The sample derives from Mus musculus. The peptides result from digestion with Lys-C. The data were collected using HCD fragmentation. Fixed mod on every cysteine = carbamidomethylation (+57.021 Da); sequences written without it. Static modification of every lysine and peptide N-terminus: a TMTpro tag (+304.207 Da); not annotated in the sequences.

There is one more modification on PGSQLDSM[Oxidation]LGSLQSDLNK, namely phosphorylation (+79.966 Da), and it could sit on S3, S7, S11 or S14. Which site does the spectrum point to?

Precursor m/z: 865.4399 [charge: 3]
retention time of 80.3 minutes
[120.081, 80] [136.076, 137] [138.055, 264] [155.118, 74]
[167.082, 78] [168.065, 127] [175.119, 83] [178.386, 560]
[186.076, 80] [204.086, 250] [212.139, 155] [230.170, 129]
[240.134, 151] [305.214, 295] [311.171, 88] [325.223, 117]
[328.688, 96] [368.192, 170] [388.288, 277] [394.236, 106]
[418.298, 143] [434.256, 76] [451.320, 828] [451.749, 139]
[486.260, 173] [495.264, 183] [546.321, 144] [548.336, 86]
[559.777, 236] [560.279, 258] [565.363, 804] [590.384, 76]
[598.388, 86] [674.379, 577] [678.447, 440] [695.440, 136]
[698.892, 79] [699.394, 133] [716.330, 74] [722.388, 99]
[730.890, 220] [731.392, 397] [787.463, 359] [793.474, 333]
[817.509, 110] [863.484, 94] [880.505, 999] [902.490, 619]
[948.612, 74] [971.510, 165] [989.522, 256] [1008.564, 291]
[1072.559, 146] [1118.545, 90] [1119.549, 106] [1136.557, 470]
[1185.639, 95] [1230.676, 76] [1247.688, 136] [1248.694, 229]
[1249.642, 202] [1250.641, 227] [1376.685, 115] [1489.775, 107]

The modified residue is S11: PGSQLDSM[Oxidation]LGS[Phospho]LQSDLNK. The observation of y5 at 880.505 and y6 at 1008.564 is consistent with S11 and inconsistent with S14. The signal assigned to b7 at 989.522, b8 at 1136.557 and b9 at 1249.642 is compatible with S11 and not with S7. S11 accounts for b4 at 674.379, b6 at 902.490 and b8 at 1136.557, which S3 cannot do.

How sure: very high
Fragment assignments: y5 at 880.505, y1 at 451.320, y2 at 565.363, b6 at 902.490, b4 at 674.379, b8 at 1136.557, y3 at 678.447, b5 at 787.463, y4 at 793.474, tag ion at 305.214, y6 at 1008.564, b7 at 989.522, b9 isotope at 1250.641, b9 at 1249.642, b7-H2O at 971.510, b8-CH4SO at 1072.559, b3 at 546.321, y9-H3PO4 at 1247.688, b8-H2O isotope at 1119.549, b9-CH4SO at 1185.639, y5-NH3 at 863.484, b8-H2O at 1118.545, y2-NH3 at 548.336